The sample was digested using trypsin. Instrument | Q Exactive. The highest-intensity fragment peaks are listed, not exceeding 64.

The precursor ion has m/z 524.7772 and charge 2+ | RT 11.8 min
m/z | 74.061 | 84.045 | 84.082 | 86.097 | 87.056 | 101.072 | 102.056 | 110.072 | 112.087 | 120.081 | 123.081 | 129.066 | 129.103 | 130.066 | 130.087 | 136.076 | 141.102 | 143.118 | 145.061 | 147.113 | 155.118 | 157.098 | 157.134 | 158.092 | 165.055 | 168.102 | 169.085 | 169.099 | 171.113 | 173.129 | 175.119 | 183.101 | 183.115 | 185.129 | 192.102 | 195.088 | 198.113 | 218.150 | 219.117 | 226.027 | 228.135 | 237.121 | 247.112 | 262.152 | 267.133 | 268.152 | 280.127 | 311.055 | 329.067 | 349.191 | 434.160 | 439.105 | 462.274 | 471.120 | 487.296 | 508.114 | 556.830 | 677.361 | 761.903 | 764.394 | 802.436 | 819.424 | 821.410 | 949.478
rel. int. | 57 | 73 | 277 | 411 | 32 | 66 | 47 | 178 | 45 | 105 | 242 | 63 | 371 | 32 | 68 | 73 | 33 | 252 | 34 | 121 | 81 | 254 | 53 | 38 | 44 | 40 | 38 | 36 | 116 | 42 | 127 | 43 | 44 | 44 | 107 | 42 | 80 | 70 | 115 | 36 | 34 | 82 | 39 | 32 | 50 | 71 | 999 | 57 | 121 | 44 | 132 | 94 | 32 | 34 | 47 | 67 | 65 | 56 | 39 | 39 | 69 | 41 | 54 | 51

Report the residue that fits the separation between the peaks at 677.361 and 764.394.
That is a gap of 87.033, so it matches serine (S) (residue mass 87.032).

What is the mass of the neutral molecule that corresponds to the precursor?
It comes to 1047.540 Da, via (m/z − 1.00728) × 2.

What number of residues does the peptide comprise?
Residue count: 12.

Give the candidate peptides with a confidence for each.
VGAGSGGTLMAK
Confidence: 99%
Other possibilities: none in contention

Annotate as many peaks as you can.
ion	m/z
imm L/I	86.097
a2	129.103
imm K-NH3	84.082
b2	157.098
y1	147.113
y2	218.150
y1-NH3	130.087
imm T	74.061
y7	677.361
y9	821.410
y11	949.478
y3	349.191
y8	764.394
b3	228.135
y4	462.274

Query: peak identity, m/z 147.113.
The ion y1 gives the peak at m/z 147.113; it corresponds to the last residue (K), charge 1+.

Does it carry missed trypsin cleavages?
The peptide contains none.

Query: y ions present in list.
y1, y2, y3, y4, y7, y8, y9 and y11.

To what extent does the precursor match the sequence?
We calculate m/z 524.7764, so the error is +1.5 ppm.